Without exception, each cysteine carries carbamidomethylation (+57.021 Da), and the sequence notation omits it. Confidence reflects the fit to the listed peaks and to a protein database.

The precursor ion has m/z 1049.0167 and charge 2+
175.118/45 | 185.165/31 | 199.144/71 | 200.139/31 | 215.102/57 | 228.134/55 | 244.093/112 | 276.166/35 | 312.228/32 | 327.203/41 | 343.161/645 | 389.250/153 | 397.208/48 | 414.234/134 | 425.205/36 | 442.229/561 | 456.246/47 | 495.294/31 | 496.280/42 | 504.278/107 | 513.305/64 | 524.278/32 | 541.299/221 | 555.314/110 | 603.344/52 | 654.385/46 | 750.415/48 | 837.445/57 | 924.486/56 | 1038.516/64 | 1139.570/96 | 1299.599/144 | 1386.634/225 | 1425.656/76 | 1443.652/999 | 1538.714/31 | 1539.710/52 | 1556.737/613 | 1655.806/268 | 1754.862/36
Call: VDQVVIGSCTNSSFVDLTR (prob. 99%)
Mods: only the fixed ones
Theoretical neutral mass: 2096.0208 Da
Precursor mass error: -0.9 ppm
Explained intensity: 93%
Bonds covered: 17 of 18
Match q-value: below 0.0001
Source protein: Aconitate hydratase A (aco, O67656)
Protein's organism: Aquifex aeolicus
Observed mass: 2096.019 Da
Identified fragments: 175.118 [y(1)]; 199.144 [VV internal]; 200.139 [QV-CO internal]; 215.102 [b(2)]; 228.134 [QV internal]; 244.093 [DQ internal]; 276.166 [y(2)]; 312.228 [VVI internal]; 327.203 [QVV internal]; 343.161 [b(3)]; 389.250 [y(3)]; 414.234 [a(4)]; 425.205 [b(4)-NH3]; 442.229 [b(4)]; 504.278 [y(4)]; 513.305 [a(5)]; 541.299 [b(5)]; 603.344 [y(5)]; 654.385 [b(6)]; 750.415 [y(6)]; 837.445 [y(7)]; 924.486 [y(8)]; 1038.516 [y(9)]; 1139.570 [y(10)]; 1299.599 [y(11)]; 1386.634 [y(12)]; 1443.652 [y(13)]; 1538.714 [y(14)-H2O]; 1539.710 [y(14)-NH3]; 1556.737 [y(14)]; 1655.806 [y(15)]; 1754.862 [y(16)]

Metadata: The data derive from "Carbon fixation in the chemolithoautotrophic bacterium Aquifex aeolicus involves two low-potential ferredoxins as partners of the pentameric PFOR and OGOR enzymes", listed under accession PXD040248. The analysed material came from Aquifex aeolicus. Sample conditions: strain: VF5; material: cells; medium: SME mineral medium with thiosulfate under H2/CO2; time: late exponential phase; extract: total protein extract (5% SDS), S-Trap digestion. Proteolytic enzyme: trypsin. Mass spectrometer: Q Exactive. Fragmentation method: HCD.